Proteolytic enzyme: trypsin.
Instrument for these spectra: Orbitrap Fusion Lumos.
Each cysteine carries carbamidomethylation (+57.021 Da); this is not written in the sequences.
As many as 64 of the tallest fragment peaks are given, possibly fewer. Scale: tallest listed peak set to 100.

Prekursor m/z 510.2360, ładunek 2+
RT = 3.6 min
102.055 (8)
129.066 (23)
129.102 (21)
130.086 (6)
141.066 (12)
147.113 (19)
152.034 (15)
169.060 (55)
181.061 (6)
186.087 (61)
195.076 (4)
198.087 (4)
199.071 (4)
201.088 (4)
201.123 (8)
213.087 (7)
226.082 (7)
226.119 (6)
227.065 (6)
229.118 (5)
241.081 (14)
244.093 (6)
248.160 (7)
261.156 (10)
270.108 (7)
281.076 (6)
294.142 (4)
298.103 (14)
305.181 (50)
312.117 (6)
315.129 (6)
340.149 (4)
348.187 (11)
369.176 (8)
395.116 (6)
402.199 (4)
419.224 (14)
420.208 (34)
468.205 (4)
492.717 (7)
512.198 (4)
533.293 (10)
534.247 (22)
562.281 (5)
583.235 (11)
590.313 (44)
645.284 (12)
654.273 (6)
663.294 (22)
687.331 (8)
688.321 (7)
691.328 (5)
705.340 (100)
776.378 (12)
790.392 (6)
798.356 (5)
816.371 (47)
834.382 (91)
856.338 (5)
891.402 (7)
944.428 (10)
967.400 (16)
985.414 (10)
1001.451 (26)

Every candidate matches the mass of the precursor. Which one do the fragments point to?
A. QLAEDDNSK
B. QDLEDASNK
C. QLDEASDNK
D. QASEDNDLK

(B)

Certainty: 0.99
Peak assignments: y1 147.113, y2 261.156, y3 348.187, y4 419.224, y5 534.247, y6 663.294, y7 776.378, y8 891.402, b2 244.093, y1-H2O 129.102, y1-NH3 130.086, y4-NH3 402.199, y6-H2O 645.284, b2-H2O 226.082, b2-NH3 227.065, b3-NH3 340.149, b4-H2O 468.205, b5-H2O 583.235, b6-H2O 654.273, b8-NH3 856.338, imm E 102.055